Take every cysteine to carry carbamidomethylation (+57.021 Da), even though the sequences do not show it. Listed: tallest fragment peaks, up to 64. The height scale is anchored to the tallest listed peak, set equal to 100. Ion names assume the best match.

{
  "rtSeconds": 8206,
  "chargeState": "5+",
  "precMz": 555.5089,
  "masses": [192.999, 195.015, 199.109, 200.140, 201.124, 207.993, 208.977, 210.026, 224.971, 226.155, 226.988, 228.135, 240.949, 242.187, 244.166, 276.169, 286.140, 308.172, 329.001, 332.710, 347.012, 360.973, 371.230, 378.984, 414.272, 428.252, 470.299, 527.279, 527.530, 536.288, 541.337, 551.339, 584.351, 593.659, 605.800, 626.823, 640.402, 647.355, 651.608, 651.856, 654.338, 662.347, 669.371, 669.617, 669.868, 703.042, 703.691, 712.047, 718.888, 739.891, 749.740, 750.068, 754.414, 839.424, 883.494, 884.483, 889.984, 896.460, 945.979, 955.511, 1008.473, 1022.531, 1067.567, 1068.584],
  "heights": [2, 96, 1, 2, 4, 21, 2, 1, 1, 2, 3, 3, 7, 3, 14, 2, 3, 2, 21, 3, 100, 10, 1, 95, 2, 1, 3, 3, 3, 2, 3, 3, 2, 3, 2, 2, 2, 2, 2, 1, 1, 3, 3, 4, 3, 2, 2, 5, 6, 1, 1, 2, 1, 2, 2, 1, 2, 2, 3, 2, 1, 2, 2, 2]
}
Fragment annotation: {"y2": 244.17, "y19^3": 712.05, "b3": 286.14, "y5": 551.34, "y6^2": 332.71, "y2-H2O": 226.16, "y20^3 M+1": 750.07, "y9": 1022.53, "y4": 414.27, "y5^2": 276.17, "y14^3": 536.29, "y19^2": 1067.57, "b6": 640.40, "y13^2": 739.89, "y20^3": 749.74}
ID: VADIKIPTSEIKNITQDQDIHAVPK
Confidence: high, 90%
Competing matches: none found
Modified residues: none
Calculated mass: 2772.5022 Da
Intensity explained: 9%
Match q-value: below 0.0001
From protein: UPF0457 protein SAV2173 (SAV2173, Q931G8)
Location: 18-42
Species: Staphylococcus aureus
Order taken from the database: V1-D3, I4-K5, P7-I11, N13-Q16, D17-D19, A22-V23, P24-K25

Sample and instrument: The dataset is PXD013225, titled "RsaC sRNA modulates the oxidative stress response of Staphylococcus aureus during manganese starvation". Organism of origin: Staphylococcus aureus. Experimental condition: material: cytoplasmic proteins; method: label-free nanoLC-MS/MS. Peptides were produced with trypsin as the protease.